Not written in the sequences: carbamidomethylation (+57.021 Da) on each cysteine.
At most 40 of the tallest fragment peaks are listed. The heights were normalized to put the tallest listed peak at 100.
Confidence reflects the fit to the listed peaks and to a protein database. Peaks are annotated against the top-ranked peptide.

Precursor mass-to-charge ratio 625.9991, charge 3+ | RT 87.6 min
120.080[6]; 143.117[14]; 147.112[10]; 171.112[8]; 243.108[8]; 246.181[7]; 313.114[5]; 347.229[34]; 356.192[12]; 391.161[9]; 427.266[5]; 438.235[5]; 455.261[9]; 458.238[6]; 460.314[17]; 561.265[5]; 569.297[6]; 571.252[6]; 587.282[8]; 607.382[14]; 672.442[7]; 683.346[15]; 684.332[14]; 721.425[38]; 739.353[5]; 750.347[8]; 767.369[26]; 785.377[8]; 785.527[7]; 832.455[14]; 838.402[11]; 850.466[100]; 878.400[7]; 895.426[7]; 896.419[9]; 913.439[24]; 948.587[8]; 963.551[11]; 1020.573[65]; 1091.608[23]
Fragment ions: [(120.080, "imm F"), (143.117, "a2"), (147.112, "y1"), (171.112, "b2"), (243.108, "internal GGQ"), (246.181, "y2"), (347.229, "y3"), (356.192, "b4"), (391.161, "internal ENF"), (427.266, "a5"), (438.235, "b5-NH3"), (455.261, "b5"), (460.314, "y4"), (569.297, "y16+++"), (607.382, "y5"), (684.332, "b7"), (721.425, "y6"), (767.369, "b8-H2O"), (785.377, "b8"), (832.455, "y7-H2O"), (838.402, "b9-H2O"), (850.466, "y7"), (895.426, "b10-H2O"), (896.419, "b10-NH3"), (913.439, "b10"), (963.551, "y8"), (1020.573, "y9"), (1091.608, "y10")]
Match: IGGQVNDTAGIENFITVK
Probability correct: 99%
Modified residues: none
Elemental formula: C82H134N22O28
Monoisotopic mass: 1874.9738 Da
Precursor mass error: +0.9 ppm
Intensity explained: 86%
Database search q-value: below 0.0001
Protein: Alkyl hydroperoxide reductase subunit F (ahpF, P66012)
Neutral mass: 1874.975 Da
Residues the ladder does not order: I1-G2, G3-Q4, N6-D7

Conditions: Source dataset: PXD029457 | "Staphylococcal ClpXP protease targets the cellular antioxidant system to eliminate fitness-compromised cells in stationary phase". Species sampled: Staphylococcus aureus. The study asks how Staphylococcus aureus maintains population fitness in stationary phase after growth with excess glucose, proposing that acetate-induced protein damage triggers ClpXP-dependent cell death by degrading antioxidant capacity. Proteomes of a clpP mutant and wild type were compared in stationary phase, with three biological replicates per group. Digestion of the proteins employed trypsin. The measurements were made on Orbitrap Fusion Lumos.